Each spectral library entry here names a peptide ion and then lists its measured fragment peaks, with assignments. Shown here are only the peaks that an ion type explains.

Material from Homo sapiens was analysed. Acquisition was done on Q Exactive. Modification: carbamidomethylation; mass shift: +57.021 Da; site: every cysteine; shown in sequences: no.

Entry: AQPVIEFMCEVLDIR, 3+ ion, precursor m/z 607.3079
133.0425 123 imm(C(cam))
169.1330 341 int. PV-CO
175.1184 199 y1+
183.0758 275 b2-NH3+
185.1638 46 int. VI-CO
197.1277 411 int. PV
200.1022 432 b2+
201.1227 63 int. EV-CO
213.1584 41 int. VI
215.1386 51 int. IE-CO
229.1166 48 int. EV
243.1328 98 int. IE
271.1756 46 y2-NH3+
288.2018 999 y2+
290.0791 93 int. CE
292.0765 42 int. MC
310.2115 156 int. PVI
389.1473 54 int. CEV
390.2010 47 int. IEF
396.2211 46 b4+
403.2283 212 y3+
439.2547 233 int. PVIE
452.7289 43 y7++
509.3049 46 b5+
516.3127 333 y4+
586.3223 129 int. PVIEF
615.3798 310 y5+
638.3458 91 b6+
717.3637 52 int. PVIEFM
744.4222 255 y6+
785.4191 104 b7+
786.4112 44 b7+ 13C
904.4506 378 y7+
1035.4954 115 y8+
1182.5629 82 y9+
1311.6045 98 y10+
1424.6849 87 y11+
ID confidence: very strong, 99%

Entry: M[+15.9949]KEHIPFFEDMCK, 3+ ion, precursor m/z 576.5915
120.0809 462 imm(F)
129.1022 502 y1-H2O+
130.0859 228 y1-NH3+
133.0430 146 imm(C(cam))
147.1125 420 y1+
217.1333 884 int. PF-CO
245.1282 493 int. PF
251.1500 85 int. HI
267.1096 150 int. EH
271.6227 173 b4++
276.1343 109 b2+
307.1430 474 y2+
328.1644 129 b5++
358.2075 221 int. IPF
380.1917 179 int. EHI
387.1684 105 b3-H2O+
392.1446 153 int. FED
392.1962 85 int. PFF
405.1826 103 b3+
438.1825 342 y3+
478.2393 253 b4-CH4SO+
514.2435 220 a4+
521.2388 96 int. PFFE
537.2243 638 y8++
542.2383 999 b4+
553.2096 340 y4+
591.3259 239 b5-CH4SO+
627.3271 331 a5+
636.2613 230 int. PFFED
655.3215 575 b5+
682.2518 416 y5+
829.3202 991 y6+
976.3859 554 y7+
1073.4413 617 y8+
ID confidence: very strong, 99%